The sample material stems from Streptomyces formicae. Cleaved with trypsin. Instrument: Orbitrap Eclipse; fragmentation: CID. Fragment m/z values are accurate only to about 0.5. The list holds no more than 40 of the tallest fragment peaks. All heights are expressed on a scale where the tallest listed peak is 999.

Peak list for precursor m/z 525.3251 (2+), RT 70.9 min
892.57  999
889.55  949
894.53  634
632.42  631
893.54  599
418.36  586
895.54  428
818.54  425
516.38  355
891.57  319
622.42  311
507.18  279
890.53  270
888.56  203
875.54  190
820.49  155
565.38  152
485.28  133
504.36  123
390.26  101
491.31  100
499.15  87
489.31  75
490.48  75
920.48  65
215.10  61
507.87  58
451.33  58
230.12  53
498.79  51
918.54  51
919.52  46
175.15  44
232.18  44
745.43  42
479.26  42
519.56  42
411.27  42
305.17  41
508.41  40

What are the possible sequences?
1) (tmtpro)-IFGPVGR, firm, 99%

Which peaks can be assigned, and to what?
175.15: y1; 232.18: y2; 485.28: y5; 632.42: y6; 418.36: b1; 565.38: b2; 622.42: b3; 818.54: b5; 875.54: b6; 215.10: y2-17; 411.27: y4-17; 390.26: a1; 516.38: precursor-18^2